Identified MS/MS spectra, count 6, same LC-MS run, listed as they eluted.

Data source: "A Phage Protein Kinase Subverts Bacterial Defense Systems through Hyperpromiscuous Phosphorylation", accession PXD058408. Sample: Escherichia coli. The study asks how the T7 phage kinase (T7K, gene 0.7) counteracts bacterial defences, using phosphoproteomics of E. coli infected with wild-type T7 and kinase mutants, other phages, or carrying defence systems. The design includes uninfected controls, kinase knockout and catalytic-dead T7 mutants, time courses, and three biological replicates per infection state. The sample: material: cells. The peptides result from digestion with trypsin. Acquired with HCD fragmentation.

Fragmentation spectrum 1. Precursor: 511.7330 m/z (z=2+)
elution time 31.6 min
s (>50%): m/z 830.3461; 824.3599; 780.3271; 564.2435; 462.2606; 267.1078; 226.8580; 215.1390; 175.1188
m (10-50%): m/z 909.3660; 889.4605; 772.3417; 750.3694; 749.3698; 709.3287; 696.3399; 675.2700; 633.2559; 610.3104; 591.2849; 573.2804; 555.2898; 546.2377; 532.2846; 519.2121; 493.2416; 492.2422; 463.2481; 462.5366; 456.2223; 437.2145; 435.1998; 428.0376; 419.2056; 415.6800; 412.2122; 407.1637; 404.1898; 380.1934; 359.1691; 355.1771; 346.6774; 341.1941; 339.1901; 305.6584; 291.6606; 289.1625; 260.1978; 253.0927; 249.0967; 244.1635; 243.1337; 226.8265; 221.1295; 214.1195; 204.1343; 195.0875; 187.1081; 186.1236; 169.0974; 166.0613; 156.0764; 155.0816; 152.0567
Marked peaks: 175.1188: y1 | 289.1625: y2 | 404.1898: y3 | 519.2121: y4 | 633.2559: y5 | 780.3271: y6 | 909.3660: y7 | 243.1337: b2 | 830.3461: b7-H2O | 215.1390: a2
What it could be:
1. LEFNN(+0.98)DNR 98%
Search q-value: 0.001; Protein match: Pyruvate kinase I (pykF, P0AD62); Location: 343-350; Species: Escherichia coli; Neutral mass: 1021.451 Da

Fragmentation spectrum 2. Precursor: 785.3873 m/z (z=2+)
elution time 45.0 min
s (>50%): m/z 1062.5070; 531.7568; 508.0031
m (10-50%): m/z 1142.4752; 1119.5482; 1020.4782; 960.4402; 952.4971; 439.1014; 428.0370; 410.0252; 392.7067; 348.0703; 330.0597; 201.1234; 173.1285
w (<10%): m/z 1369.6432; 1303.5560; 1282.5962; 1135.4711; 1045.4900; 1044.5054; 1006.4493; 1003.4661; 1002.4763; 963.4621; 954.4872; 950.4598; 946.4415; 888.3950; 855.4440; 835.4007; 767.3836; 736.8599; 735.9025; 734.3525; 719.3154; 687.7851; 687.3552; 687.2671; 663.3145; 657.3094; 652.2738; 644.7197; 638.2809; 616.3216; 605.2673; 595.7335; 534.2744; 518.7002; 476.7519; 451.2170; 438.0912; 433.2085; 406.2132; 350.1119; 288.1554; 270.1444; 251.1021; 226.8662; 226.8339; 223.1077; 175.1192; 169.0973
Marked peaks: 406.2132: y3 | 534.2744: y5 | 663.3145: y6 | 734.3525: y7 | 835.4007: y8 | 963.4621: y9 | 1020.4782: y10 | 1119.5482: y11 | 1369.6432: y13 | 201.1234: b2 | 288.1554: b3 | 451.2170: b4 | 946.4415: y9-NH3 | 1002.4763: y10-H2O | 270.1444: b3-H2O | 433.2085: b4-H2O | 173.1285: a2
What it could be:
1. TVSYVGQTAEGAQMK 99%
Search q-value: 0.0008; Protein match: Chain length determinant protein (wzzB, P76372); Location: 133-147; Species: Escherichia coli; Neutral mass: 1568.760 Da

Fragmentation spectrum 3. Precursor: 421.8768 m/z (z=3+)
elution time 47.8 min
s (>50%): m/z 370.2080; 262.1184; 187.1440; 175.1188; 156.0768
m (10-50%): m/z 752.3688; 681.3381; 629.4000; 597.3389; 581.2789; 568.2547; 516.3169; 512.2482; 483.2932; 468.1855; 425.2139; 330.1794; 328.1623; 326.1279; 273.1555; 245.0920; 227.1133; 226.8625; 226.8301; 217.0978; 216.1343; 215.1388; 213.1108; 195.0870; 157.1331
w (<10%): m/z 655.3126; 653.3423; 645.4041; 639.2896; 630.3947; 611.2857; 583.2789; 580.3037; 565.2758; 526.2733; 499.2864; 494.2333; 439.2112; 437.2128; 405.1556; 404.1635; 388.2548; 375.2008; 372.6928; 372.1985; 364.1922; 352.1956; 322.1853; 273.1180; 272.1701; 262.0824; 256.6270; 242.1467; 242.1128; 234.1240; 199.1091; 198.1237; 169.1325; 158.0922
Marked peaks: 156.0768: y1 | 227.1133: y2 | 328.1623: y3 | 425.2139: y4 | 213.1108: y4 2+ | 512.2482: y5 | 256.6270: y5 2+ | 583.2789: y6 | 326.1279: b3 | 439.2112: b4 | 568.2547: b5 | 681.3381: b6 | 752.3688: b7 | 494.2333: y5-H2O | 565.2758: y6-H2O | 653.3423: a6 | 437.2128: internal GHIE
What it could be:
1. MGHIELASPTAH 99%
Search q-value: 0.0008; Protein match: DNA-directed RNA polymerase subunit beta' (rpoC, P0A8T8); Location: 102-113; Species: Escherichia coli; Neutral mass: 1262.609 Da

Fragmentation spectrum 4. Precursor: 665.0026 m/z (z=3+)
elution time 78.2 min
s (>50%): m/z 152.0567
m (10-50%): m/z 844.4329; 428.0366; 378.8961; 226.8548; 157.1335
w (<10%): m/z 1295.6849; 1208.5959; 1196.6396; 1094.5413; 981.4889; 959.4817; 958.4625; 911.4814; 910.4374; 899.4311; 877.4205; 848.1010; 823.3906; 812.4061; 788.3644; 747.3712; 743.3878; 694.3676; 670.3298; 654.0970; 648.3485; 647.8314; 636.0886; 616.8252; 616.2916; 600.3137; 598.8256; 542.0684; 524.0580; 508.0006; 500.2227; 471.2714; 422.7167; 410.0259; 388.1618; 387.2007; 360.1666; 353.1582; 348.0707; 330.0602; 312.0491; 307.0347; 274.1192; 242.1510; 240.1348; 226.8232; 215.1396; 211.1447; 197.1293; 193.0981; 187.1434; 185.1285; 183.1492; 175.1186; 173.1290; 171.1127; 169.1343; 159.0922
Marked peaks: 175.1186: y1 | 694.3676: y6 | 823.3906: y7 | 910.4374: y8 | 981.4889: y9 | 1094.5413: y10 | 1208.5959: y11 | 185.1285: b2 | 899.4311: b9 | 157.1335: a2
What it could be:
1. ALAGNMNINLASEPIGHDR 90%
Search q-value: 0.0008; Protein match: Aconitate hydratase A (acnA, P25516); Location: 559-577; Species: Escherichia coli; Neutral mass: 1991.986 Da

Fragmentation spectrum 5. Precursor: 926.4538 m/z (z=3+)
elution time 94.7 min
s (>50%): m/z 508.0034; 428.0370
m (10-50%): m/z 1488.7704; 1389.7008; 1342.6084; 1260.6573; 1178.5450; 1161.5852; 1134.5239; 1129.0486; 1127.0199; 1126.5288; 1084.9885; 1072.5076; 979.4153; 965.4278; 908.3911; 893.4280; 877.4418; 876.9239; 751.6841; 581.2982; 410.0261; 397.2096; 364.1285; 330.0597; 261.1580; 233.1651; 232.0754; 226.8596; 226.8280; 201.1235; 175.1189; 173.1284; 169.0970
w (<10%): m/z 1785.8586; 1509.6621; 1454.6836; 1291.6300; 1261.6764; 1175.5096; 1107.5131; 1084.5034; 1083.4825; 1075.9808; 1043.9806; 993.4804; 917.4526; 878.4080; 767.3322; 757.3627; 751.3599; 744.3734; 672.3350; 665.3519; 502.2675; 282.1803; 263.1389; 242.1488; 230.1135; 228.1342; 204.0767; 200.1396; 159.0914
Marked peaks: 175.1189: y1 | 767.3322: y6 | 979.4153: y8 | 1107.5131: y9 | 1178.5450: y10 | 1291.6300: y11 | 1454.6836: y12 | 1785.8586: y15 | 893.4280: y15 2+ | 993.4804: y17 2+ | 1043.9806: y18 2+ | 1072.5076: y19 2+ | 1129.0486: y20 2+ | 261.1580: b2 | 502.2675: b5-H2O | 233.1651: a2 | 230.1135: internal GTA | 242.1488: internal ALG
What it could be:
1. IFTSALGTAEPYAYIAKPDYGNEER picked at isotope +1 99%
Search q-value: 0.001; Neutral mass: 2776.340 Da (M+1 peak)

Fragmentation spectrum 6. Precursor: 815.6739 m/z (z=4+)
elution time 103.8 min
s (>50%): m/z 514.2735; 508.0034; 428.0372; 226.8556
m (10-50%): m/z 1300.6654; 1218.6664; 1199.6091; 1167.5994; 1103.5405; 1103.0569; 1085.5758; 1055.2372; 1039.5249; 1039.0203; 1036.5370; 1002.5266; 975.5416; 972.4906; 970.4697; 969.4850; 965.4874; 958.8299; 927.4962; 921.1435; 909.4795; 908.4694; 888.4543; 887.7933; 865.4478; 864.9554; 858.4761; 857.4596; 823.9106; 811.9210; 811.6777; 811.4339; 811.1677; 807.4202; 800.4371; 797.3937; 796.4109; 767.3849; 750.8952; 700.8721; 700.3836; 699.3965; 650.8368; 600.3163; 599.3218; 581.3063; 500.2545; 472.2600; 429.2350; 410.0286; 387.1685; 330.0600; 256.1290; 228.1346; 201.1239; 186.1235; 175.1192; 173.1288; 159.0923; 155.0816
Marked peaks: 175.1192: y1 | 514.2735: y5 | 699.3965: y7 | 800.4371: y8 | 857.4596: y9 | 429.2350: y9 2+ | 972.4906: y10 | 1085.5758: y11 | 1199.6091: y12 | 600.3163: y12 2+ | 1300.6654: y13 | 650.8368: y13 2+ | 750.8952: y15 2+ | 864.9554: y17 2+ | 908.4694: y18 2+ | 965.4874: y19 2+ | 1039.0203: y20 2+ | 1103.0569: y21 2+ | 887.7933: y25 3+ | 155.0816: b2 | 256.1290: b3 | 387.1685: b4 | 500.2545: b5 | 599.3218: b6 | 927.4962: b9 | 823.9106: b15 2+ | 581.3063: b6-H2O | 796.4109: b8-H2O | 797.3937: b8-NH3 | 909.4795: b9-H2O | 228.1346: a3 | 472.2600: a5 | 811.1677: precursor-H2O 4+ | 173.1288: internal TV-CO | 186.1235: internal GK | 201.1239: internal TV | 1039.5249: y20 2+ isotope
What it could be:
1. PGTMLVNTIKQFNSDITVTNLDGTGKPANGR 99%
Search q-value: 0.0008; Protein match: Multiphosphoryl transfer protein (fruB, P69812); Location: 302-332; Species: Escherichia coli; Neutral mass: 3258.666 Da